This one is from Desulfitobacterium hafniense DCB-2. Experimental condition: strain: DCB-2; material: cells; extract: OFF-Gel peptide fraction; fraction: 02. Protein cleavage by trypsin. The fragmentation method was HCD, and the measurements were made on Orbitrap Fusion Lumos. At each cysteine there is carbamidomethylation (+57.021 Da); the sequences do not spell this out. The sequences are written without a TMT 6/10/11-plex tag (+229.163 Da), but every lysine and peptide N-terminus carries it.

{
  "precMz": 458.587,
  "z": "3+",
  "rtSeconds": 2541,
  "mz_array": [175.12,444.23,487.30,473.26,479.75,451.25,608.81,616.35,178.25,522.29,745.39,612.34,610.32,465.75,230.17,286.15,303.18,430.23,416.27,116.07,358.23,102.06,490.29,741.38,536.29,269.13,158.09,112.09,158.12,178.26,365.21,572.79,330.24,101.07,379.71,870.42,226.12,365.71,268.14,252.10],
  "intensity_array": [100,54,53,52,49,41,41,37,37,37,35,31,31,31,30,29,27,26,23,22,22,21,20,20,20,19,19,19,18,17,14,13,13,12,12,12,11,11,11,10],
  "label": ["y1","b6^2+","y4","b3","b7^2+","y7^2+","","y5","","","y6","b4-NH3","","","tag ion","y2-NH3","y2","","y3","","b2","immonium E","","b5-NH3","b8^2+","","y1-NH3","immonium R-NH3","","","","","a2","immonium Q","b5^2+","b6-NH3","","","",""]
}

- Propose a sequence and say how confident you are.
  GADREEAIQR
Estimated confidence: 99%
Runners-up: none found

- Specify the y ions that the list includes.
  y1, y2, y3, y4, y5, y6 and y7.

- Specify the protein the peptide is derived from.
  Biotin carboxylase (Dhaf_3507, B8FQ64), residues 393 to 402.